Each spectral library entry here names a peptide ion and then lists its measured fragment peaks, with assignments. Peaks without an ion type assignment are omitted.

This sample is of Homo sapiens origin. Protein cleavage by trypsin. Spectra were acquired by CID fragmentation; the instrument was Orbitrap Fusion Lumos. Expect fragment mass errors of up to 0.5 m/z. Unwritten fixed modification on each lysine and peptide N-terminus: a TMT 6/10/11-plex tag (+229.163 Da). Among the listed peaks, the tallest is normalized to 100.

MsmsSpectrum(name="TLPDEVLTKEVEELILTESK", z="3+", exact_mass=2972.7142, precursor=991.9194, mzs=[444.2, 463.3, 464.3, 592.3, 656.4, 657.3, 693.4, 694.4, 728.6, 793.3, 806.5, 807.4, 842.8, 907.3, 919.5, 920.4, 938.7, 971.4, 1028.4, 1032.5, 1045.8, 1084.9, 1095.6, 1141.5, 1160.0, 1266.1, 1290.8, 1291.7, 1322.6], intensities=[19, 26, 10, 15, 22, 12, 38, 21, 11, 34, 51, 25, 24, 45, 25, 18, 10, 24, 100, 13, 12, 83, 14, 55, 39, 57, 15, 15, 11], label=["b2", "y2", "y2 M+1", "y3", "b4", "b4 M+1", "y4", "y4 M+1", "b9 2+", "b10 2+", "y5", "y5 M+1", "b11 2+", "b12 2+", "y6", "y6 M+1", "y12 2+", "b13 2+", "b14 2+", "y7", "y14 2+", "b15 2+", "y15 2+", "b16 2+", "y16 2+", "y18 2+", "y9", "y9 M+1", "y19 2+"])
Posterior probability: 99%

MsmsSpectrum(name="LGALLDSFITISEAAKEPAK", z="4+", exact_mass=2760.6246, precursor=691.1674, mzs=[376.3, 447.3, 516.1, 544.4, 545.4, 551.5, 622.0, 630.8, 651.5, 655.3, 673.4, 674.5, 678.6, 697.3, 731.2, 751.4, 802.0, 831.1, 858.6, 866.7, 1045.1, 1046.5, 1109.8, 1159.8], intensities=[5, 7, 20, 100, 13, 13, 19, 8, 13, 8, 71, 15, 67, 35, 15, 5, 7, 66, 7, 50, 6, 8, 23, 7], label=["y1", "y2", "y5 2+", "y3", "y3 M+1", "y6 2+", "b10-H2O 2+ or y13 3+", "b10 2+", "y8 2+", "y4-H2O", "y4", "y4 M+1", "b11-H2O 2+", "b5", "b12 2+", "y10 2+", "y11 2+", "b14 2+", "y12 2+", "b15 2+", "b16 2+", "b8", "b17 2+", "b9"])
Posterior probability: 98%

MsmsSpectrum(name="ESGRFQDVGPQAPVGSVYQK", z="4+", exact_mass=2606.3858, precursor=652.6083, mzs=[334.2, 376.3, 377.2, 504.4, 631.5, 667.4, 668.4, 702.2, 716.1, 751.6, 849.6, 853.6, 878.1, 910.5, 912.6, 921.7, 971.2], intensities=[20, 24, 4, 37, 30, 100, 24, 22, 14, 69, 24, 4, 16, 4, 75, 21, 85], label=["y3 2+", "y1", "y1 M+1", "y2", "a4", "y3", "y3 M+1", "y11 2+", "b11 2+", "b12 2+", "b14 2+", "y5", "b15 2+", "y6", "b16-H2O 2+", "b16 2+", "b17 2+"])
Posterior probability: 99%